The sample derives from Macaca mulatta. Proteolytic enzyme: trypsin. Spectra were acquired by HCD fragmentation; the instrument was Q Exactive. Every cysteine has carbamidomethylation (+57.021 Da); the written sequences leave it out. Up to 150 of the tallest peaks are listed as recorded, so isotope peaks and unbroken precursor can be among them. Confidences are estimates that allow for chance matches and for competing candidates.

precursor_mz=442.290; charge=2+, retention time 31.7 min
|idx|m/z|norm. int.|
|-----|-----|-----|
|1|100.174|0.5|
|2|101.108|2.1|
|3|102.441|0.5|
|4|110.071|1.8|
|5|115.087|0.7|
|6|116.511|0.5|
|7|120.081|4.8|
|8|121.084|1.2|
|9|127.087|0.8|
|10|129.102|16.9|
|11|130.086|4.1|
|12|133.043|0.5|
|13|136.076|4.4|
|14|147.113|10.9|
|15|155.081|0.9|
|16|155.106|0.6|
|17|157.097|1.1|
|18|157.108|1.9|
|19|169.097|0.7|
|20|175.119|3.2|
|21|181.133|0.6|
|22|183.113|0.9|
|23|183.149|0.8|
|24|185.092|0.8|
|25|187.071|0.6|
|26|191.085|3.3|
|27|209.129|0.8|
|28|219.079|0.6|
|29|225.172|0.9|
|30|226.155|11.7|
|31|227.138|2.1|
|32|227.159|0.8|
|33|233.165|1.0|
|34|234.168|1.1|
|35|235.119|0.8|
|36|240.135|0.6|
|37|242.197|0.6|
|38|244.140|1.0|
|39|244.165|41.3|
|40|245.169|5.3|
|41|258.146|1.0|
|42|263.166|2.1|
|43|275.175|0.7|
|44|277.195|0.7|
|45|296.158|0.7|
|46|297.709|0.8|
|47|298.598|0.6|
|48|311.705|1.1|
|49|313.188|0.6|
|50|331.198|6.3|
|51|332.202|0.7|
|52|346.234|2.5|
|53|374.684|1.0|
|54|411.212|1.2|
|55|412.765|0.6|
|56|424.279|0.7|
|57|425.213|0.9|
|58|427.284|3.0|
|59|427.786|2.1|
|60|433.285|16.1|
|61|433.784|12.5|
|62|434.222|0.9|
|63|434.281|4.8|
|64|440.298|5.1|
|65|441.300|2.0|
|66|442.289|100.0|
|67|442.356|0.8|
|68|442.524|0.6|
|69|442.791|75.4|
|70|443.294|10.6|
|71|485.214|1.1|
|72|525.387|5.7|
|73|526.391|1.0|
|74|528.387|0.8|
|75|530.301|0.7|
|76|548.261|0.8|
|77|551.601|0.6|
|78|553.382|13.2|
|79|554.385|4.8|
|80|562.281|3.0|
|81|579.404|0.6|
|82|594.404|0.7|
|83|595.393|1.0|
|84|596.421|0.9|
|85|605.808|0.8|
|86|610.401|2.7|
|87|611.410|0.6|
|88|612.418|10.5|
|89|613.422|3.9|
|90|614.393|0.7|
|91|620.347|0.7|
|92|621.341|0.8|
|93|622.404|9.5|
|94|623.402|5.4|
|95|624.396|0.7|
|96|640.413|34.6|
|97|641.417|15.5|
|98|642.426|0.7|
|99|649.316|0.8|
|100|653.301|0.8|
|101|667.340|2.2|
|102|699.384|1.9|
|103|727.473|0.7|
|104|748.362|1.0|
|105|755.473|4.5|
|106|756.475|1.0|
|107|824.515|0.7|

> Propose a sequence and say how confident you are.
RLVALSPK
Match confidence: 99%
Also possible: n/a

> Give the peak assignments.
442.29 -> precursor^2, 442.79 -> precursor^2 isotope, 244.17 -> y2, 640.41 -> b6, 129.10 -> y1-H2O, 433.29 -> precursor-H2O^2, 641.42 -> b6 isotope, 553.38 -> b5, 433.78 -> precursor-H2O^2 isotope, 226.16 -> y2-H2O, 147.11 -> y1, 443.29 -> precursor^2 2nd isotope, 612.42 -> a6, 622.40 -> b6-H2O, 331.20 -> y3, 525.39 -> a5, 623.40 -> b6-H2O isotope, 245.17 -> y2 isotope, 440.30 -> b4, 554.39 -> b5 isotope, 434.28 -> precursor-H2O^2 2nd isotope, 130.09 -> y1-NH3, 613.42 -> a6 isotope, 101.11 -> Imm-K, 227.14 -> y2-NH3, 441.30 -> b4 isotope, 311.71 -> b6-H2O^2, 157.10 -> int. SP-CO, 526.39 -> a5 isotope, 227.16 -> y2-H2O isotope, 185.09 -> int. SP, 332.20 -> y3 isotope, 727.47 -> y7, 277.20 -> b5^2, 614.39 -> y6, 313.19 -> y3-H2O, 242.20 -> a2